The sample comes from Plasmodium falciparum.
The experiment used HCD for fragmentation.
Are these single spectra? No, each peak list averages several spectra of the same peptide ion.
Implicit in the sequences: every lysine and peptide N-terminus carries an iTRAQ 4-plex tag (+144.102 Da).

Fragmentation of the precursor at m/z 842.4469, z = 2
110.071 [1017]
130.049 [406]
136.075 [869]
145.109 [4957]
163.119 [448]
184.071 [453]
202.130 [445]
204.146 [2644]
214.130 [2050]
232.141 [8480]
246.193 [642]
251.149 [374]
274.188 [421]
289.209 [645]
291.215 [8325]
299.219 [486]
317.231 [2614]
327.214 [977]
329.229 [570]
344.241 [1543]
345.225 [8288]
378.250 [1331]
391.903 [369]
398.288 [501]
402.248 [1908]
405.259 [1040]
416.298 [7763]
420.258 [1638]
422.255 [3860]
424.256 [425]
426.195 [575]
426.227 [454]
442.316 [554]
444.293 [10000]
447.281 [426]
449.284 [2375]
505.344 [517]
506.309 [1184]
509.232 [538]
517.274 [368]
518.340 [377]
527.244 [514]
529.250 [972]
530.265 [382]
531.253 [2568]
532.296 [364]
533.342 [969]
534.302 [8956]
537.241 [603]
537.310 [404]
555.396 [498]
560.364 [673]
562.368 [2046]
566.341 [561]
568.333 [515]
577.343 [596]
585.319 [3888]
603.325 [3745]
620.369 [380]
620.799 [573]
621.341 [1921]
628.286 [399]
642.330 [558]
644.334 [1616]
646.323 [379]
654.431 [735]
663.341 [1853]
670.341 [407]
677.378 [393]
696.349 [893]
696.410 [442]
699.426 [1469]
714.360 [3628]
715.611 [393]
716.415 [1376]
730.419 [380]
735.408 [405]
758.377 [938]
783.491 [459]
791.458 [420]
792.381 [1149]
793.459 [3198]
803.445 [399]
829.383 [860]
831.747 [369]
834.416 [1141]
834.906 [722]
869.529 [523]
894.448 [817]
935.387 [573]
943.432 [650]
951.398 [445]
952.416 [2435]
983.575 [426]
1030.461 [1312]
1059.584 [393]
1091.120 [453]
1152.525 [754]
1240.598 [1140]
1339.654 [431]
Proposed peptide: SIVPISNDEYMK
Certainty: high, 99%
Next best: none in contention
Chemical formula: C69[13C]6H122N16[15N]2O23S
Calculated monoisotopic mass: 1682.8793 Da
Cleavages seen: 10 of 11
Labelled peaks:
136.075: imm Y
145.109: tag ion
204.146: a1
232.141: b1
274.188: y1-17
291.215: y1
317.231: a2
327.214: b2-18
345.225: b2
416.298: a3
422.255: y2
444.293: b3
527.244: internal-PISND
585.319: y3
620.799: y9(2+)
654.431: b5
670.341: y10(2+)
696.349: y4-18
714.360: y4
829.383: y5
943.432: y6
1030.461: y7
1240.598: y9